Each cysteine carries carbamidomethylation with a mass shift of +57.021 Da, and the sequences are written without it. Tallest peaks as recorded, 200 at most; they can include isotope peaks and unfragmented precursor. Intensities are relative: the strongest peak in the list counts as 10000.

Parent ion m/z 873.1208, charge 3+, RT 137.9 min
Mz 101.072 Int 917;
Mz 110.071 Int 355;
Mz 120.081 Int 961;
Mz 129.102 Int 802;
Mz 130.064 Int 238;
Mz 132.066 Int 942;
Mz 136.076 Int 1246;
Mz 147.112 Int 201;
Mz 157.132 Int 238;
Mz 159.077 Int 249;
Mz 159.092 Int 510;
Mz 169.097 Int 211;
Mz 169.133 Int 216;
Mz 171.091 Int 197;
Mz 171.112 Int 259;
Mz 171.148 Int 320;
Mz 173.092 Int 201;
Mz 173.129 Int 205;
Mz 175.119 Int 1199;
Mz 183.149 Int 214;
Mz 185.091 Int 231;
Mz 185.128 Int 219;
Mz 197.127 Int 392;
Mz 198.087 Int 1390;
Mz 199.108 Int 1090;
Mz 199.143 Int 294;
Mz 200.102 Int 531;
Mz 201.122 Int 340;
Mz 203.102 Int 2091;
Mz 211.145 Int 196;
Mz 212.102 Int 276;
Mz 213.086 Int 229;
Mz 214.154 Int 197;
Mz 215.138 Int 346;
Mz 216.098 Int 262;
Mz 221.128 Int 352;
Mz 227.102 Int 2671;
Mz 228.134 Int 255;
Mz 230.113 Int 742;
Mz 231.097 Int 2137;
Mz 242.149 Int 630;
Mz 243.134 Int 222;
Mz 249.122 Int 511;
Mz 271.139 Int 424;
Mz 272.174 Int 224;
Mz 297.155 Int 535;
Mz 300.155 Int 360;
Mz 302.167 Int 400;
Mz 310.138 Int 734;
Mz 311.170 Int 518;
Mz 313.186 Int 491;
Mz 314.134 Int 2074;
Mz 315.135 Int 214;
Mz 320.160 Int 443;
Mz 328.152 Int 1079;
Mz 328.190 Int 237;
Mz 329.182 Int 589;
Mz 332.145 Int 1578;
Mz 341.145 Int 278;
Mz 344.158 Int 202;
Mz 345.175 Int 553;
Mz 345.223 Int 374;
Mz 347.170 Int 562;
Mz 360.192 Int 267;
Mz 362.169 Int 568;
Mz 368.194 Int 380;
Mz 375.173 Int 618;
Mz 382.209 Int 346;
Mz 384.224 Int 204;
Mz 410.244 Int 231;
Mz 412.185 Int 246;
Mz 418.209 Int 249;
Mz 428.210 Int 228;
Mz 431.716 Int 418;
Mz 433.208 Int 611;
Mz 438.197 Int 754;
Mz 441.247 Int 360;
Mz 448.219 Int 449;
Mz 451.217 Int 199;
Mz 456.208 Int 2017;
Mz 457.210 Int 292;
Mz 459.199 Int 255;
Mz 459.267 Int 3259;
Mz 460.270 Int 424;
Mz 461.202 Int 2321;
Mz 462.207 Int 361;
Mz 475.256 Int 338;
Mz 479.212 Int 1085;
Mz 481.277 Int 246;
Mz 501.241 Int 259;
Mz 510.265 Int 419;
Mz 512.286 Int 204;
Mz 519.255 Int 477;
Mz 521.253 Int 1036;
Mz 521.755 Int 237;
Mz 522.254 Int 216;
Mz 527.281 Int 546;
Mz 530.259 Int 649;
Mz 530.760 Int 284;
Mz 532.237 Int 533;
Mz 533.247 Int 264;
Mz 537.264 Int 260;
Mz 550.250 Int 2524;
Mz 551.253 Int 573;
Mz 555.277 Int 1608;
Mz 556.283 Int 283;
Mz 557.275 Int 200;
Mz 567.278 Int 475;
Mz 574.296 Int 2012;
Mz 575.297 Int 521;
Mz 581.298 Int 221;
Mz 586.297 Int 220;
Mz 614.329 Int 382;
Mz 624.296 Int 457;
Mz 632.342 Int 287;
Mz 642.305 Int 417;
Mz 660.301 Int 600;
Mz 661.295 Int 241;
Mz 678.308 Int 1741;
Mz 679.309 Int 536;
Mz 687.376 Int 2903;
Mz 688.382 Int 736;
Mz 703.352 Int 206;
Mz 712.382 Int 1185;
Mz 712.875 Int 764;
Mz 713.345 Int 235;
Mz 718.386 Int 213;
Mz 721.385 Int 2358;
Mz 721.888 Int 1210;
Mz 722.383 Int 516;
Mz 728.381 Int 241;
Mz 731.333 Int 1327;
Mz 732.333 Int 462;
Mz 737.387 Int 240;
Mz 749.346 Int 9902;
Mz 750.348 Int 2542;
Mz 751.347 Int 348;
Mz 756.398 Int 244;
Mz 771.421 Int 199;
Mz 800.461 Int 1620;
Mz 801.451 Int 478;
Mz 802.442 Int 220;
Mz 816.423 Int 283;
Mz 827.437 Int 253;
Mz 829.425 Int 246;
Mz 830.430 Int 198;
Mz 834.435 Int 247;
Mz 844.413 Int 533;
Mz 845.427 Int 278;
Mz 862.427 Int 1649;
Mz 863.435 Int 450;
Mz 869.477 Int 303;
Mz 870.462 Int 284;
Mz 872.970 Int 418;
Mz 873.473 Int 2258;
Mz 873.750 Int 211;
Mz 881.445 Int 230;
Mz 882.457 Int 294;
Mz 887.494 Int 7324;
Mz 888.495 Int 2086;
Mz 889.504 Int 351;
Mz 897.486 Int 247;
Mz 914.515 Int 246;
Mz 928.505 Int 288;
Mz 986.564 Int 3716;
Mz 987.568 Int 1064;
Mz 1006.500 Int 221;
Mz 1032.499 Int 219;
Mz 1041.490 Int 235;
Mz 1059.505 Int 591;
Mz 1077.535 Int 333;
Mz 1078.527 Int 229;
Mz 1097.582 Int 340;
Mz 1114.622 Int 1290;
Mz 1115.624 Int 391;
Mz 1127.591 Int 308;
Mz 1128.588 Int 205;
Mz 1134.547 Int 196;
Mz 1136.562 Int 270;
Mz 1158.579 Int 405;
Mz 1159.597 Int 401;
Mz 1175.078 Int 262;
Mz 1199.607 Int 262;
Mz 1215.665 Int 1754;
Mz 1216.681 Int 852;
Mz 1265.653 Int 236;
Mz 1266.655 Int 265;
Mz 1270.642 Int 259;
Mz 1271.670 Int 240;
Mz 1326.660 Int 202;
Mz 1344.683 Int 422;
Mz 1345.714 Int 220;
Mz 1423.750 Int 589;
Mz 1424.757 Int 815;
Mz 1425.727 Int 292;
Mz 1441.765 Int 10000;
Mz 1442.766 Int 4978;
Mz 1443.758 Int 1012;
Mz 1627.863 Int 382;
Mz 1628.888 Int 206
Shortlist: unknown
Observed mass: 2616.341 Da

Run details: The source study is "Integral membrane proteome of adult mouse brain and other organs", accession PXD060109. Species sampled: Mus musculus. The sample: genotype: wild type; material: heart; extract: integral membrane fraction (carbonate-extracted); time: adult. Digested with trypsin.